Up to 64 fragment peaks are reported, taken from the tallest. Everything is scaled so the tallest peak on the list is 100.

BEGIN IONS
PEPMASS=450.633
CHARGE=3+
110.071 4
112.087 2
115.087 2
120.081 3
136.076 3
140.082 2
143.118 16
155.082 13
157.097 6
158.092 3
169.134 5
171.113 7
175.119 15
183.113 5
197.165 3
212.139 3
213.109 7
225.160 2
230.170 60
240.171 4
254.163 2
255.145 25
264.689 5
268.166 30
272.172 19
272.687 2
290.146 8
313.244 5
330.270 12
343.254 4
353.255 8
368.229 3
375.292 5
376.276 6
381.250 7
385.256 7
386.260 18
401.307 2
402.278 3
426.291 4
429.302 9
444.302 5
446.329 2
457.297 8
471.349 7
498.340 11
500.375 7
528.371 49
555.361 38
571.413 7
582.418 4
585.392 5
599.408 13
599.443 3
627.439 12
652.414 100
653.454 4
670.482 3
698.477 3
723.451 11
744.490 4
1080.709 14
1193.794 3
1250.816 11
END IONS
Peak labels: 175.119: y1 +R; 272.172: y2 +P; 385.256: y3 +I; 498.340: y4 +I; 555.361: y5 +G; 652.414: y6 +P; 723.451: y7 +A; 1080.709: y8 +K[TMT6plex]; 1193.794: y9 +L; 1250.816: y10 +G; 157.097: b2 +VG; 627.439: b4 +LK[TMT6plex]; 698.477: b5 +A; 158.092: y1-NH3; 254.163: y2-H2O; 255.145: y2-NH3; 368.229: y3-NH3; 599.443: a4; 670.482: a5; 143.118: internal GL-CO; 155.082: internal PG; 171.113: internal GL; 268.166: internal PGI; 381.250: internal PGII; 401.307: internal K[TMT6plex]A-CO; 429.302: internal K[TMT6plex]A; 471.349: internal LK[TMT6plex]; 528.371: internal GLK[TMT6plex]; 599.408: internal GLK[TMT6plex]A; 112.087: R-NH3 immonium; 230.170: whole tag
Ranked matches:
  VGLK[TMT6plex]APGIIPR | 0.99
Modified residues: a TMT 6/10/11-plex tag on K4 | Molecular formula: C60[13C]4H113N16[15N]O14 | Monoisotopic mass: 1348.8757 Da | Share of listed intensity explained: 75% | Bonds covered: 10 of 10 | Protein's organism: Homo sapiens | Precursor neutral mass: 1348.877 Da | Order not fixed by the main ion series: none

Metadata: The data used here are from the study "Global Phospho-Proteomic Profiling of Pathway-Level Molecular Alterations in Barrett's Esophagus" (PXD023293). The sample comes from Homo sapiens. Experimental condition: material: esophageal biopsy; multiplexed: Barrett's esophagus, paired adjacent normal and non-Barrett's control biopsies. Proteins were proteolysed with trypsin. Source instrument: Q Exactive HF-X. Fragment m/z values are singly charged equivalents where a charge could be assigned, and as recorded otherwise.